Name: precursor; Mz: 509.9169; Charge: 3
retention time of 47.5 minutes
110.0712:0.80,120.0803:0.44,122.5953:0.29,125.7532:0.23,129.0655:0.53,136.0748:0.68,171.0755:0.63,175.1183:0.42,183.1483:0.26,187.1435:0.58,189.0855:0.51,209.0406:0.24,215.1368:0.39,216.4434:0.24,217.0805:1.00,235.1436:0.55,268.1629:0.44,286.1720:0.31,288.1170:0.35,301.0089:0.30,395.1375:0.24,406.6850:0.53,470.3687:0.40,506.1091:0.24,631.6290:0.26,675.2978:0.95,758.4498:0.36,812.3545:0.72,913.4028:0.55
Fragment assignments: 217.0805 is b2; 675.2978 is y5; 110.0712 is Imm-H; 812.3545 is y6; 187.1435 is internal-LT-CO; 913.4028 is y7; 406.6850 is y6^2; 189.0855 is a2; 268.1629 is internal-ALT-H2O; 175.1183 is y1; 215.1368 is internal-LT; 288.1170 is b3; 286.1720 is internal-ALT
Candidates:
1) TDALTITHMMTHR 0.99
Formula: C63H106N20O20S2; Calculated monoisotopic mass: 1526.7334 Da; Mass error: -2.9 ppm; Cleavages seen: 6 of 12; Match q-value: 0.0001; Source protein: CBS domain-containing protein (NITMOv2_3858, A0A0K2GH08); Protein positions: 33-45; Species: Nitrospira moscoviensis

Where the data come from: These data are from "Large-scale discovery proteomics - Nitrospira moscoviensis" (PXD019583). Material from Nitrospira moscoviensis was analysed. Recorded for this sample: run type: fraction series; strain: M-1; genome: NZ_CP011801.1; material: cells; medium: NOB mineral salts medium with nitrite; setting: membrane bioreactor, steady state; extract: soluble protein fraction, high pH reversed-phase fractionated; fraction: high pH fraction 7. Protease for the digest: trypsin. The instrument in this experiment was Q Exactive.